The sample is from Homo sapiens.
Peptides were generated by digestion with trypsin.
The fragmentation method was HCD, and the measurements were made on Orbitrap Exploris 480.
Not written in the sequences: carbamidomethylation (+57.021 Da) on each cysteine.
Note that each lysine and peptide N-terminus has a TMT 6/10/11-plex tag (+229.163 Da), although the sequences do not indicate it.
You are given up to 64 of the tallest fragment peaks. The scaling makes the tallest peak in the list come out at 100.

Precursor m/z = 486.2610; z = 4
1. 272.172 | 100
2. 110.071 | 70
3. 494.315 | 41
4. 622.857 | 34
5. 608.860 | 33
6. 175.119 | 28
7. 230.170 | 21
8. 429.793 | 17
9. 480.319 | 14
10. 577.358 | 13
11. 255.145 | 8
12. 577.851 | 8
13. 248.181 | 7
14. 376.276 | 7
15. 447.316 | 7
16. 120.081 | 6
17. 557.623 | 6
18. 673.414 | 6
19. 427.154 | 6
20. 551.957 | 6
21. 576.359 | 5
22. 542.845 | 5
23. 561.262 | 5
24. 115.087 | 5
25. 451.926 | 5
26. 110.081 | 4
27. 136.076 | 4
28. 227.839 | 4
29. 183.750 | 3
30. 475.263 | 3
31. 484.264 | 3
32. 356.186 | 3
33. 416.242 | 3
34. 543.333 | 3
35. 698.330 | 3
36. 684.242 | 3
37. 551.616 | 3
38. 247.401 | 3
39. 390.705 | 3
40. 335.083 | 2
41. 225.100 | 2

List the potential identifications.
  LGTKEPCHSSDPR	very high, 99%

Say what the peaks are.
110.071 (imm(H)), 175.119 (y1), 225.100 (int HS), 230.170 (intact tag), 255.145 (y2-NH3), 272.172 (y2), 427.154 (int HSSD), 429.793 (b4++), 494.315 (b5++), 542.845 (b6++), 557.623 (b11+++), 561.262 (y5), 622.857 (b7++), 684.242 (int PCHSSD), 698.330 (y6)

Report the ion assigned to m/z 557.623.
mz=557.623; ion=b11+++; description=the first 11 residues (LGTKEPCHSSD), charge 3+

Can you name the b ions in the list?
b4, b5, b6, b7 and b11.

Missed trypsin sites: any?
1, on the C-terminal side of K4.